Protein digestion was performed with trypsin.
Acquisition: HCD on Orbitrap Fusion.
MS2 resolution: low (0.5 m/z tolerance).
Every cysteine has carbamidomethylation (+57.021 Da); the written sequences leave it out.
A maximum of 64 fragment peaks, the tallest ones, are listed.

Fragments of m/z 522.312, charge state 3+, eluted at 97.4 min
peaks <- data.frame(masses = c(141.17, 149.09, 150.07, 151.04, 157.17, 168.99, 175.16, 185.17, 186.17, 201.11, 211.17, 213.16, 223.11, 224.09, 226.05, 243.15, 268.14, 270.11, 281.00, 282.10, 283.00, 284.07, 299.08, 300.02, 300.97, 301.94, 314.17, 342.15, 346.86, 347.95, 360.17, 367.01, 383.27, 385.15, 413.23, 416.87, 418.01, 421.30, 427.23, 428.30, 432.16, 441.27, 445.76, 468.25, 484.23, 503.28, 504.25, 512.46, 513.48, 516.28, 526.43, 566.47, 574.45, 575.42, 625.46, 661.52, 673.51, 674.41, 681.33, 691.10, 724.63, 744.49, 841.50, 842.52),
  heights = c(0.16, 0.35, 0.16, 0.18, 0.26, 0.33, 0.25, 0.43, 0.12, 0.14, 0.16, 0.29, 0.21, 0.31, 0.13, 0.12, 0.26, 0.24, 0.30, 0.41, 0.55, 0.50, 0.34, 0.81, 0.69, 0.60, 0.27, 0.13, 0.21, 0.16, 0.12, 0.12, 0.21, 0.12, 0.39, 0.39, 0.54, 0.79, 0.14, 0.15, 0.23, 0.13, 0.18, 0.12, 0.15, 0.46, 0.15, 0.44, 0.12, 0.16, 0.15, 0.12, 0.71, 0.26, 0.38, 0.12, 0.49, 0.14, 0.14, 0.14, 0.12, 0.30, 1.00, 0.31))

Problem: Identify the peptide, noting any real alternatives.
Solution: IVVAELVPAVAAWAR
ID confidence: 99%

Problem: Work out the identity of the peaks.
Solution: y1 at 175.16; a2 at 185.17; b2 at 213.16; b4 at 383.27; y8(2+) at 421.30; y3 at 432.16; y4 at 503.28; y4 M+1 at 504.25; b5 at 512.46; b5 M+1 at 513.48; y5 at 574.45; y5 M+1 at 575.42; b6 at 625.46; y6 at 673.51; y6 M+1 at 674.41; b7 at 724.63; y7 at 744.49; y8 at 841.50; y8 M+1 at 842.52

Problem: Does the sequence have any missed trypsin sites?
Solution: No missed sites.

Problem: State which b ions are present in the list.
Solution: b2, b4, b5, b6 and b7.

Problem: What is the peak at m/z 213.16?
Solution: Assignment for m/z 213.16: b2, i.e. the first 2 residues (IV), charge 1+.